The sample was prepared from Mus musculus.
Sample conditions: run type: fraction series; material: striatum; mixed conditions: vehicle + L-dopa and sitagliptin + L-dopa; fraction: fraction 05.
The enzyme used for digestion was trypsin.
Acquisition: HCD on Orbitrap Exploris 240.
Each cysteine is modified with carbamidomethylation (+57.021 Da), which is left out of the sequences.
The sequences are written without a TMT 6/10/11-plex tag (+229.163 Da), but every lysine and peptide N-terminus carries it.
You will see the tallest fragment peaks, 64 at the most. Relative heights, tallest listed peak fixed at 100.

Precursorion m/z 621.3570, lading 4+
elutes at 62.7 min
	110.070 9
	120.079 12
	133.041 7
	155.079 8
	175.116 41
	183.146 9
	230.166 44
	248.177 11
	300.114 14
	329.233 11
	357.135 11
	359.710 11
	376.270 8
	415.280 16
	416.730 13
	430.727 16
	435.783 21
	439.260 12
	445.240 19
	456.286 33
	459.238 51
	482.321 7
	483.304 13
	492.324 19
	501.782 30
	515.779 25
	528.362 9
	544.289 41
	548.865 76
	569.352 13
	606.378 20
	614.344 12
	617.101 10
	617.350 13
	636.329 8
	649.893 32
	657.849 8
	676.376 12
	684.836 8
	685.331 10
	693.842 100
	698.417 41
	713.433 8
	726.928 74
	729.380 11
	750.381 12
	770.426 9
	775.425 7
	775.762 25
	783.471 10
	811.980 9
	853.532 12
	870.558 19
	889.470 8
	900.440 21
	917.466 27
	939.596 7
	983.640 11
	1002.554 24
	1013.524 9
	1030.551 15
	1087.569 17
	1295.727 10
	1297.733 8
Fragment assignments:
133.041 imm(C(cam))
155.079 internal GP
175.116 y1
230.166 whole tag
300.114 internal PSD
357.135 internal GPSD
415.280 internal GK
430.727 b5++
435.783 y6++
439.260 y4-NH3
456.286 y4
459.238 b6++
482.321 b2-NH3
492.324 y7++
515.779 b7++
528.362 internal LGK
544.289 b8++
548.865 y8++
569.352 b3-NH3
606.378 y9++
617.101 precursor-NH3++++
617.350 precursor-NH3++++ M+1
636.329 b10++
649.893 y10++
676.376 b15+++
684.836 b11-H2O++
685.331 b11-NH3++
693.842 b11++
698.417 y11++
726.928 y12++
729.380 b4-NH3
750.381 b12++
783.471 y13++
811.980 y14++
853.532 y6-NH3
870.558 y6
889.470 a6
900.440 b6-NH3
917.466 b6
983.640 y7
1002.554 a7
1013.524 b7-NH3
1030.551 b7
1087.569 b8
Interpretation: RLSCNGLGPSDLLGKPLAR
Match confidence: 0.99
Chemical formula: C102[13C]8H190N30[15N]2O30S | Calculated mass: 2481.4255 Da | Precursor mass error: -10.7 ppm | Backbone bonds with an ion: 11 of 18 | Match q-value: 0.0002 | Residues the ladder does not order: R1-N5, G14-K15, P16-A18